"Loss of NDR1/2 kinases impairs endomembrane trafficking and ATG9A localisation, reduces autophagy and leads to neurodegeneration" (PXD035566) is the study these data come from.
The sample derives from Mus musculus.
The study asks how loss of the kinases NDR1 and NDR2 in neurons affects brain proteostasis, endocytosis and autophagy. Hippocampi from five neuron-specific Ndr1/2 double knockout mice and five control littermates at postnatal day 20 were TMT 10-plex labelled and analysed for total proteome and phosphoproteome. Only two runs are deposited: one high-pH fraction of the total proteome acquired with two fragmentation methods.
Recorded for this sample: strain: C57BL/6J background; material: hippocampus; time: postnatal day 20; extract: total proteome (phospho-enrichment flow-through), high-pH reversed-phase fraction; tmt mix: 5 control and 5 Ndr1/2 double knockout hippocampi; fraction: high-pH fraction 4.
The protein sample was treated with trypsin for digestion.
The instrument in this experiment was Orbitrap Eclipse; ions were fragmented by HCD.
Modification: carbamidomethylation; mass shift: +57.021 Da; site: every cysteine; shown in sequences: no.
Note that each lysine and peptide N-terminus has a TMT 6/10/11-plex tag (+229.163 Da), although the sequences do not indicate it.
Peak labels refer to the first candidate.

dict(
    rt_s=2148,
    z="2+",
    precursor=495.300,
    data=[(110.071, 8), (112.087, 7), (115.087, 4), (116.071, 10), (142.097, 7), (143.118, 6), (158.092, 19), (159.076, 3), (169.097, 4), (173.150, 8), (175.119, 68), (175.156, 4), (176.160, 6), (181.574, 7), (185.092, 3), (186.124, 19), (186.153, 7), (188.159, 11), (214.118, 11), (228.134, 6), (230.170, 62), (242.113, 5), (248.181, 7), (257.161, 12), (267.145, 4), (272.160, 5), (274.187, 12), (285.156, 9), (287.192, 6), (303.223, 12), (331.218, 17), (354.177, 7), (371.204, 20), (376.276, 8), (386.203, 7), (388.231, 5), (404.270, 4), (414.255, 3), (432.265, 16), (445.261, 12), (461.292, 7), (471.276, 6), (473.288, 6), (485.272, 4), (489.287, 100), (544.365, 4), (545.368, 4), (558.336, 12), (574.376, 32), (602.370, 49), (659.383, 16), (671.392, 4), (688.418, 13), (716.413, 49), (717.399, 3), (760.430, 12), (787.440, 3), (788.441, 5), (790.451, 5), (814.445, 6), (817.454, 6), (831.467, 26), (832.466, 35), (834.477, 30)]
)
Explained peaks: 175.119 y1 +R, 274.187 y2 +V, 388.231 y3 +N, 558.336 y5 +GI, 659.383 y6 +T, 331.218 b1 +T, 432.265 b2 +T, 489.287 b3 +G, 602.370 b4 +I, 716.413 b5 +N, 158.092 y1-NH3, 257.161 y2-NH3, 371.204 y3-NH3, 414.255 b2-H2O, 471.276 b3-H2O, 303.223 a1, 404.270 a2, 461.292 a3, 574.376 a4, 688.418 a5, 159.076 internal TG, 186.124 internal NV-CO, 214.118 internal NV, 228.134 internal IN, 272.160 internal TGI, 285.156 internal GIN, 386.203 internal TGIN, 112.087 imm R-NH3, 230.170 tag ion
Candidate: TTGINVR
ID confidence: 0.99
Mods: only the fixed ones
Chemical formula: C39[13C]4H77N12[15N]O13
Calculated monoisotopic mass: 988.5868 Da
Bond coverage: 6 of 6
From protein: T-complex protein 1 subunit delta (Cct4, P80315)
Protein's organism: Mus musculus
Order not fixed by the main ion series: none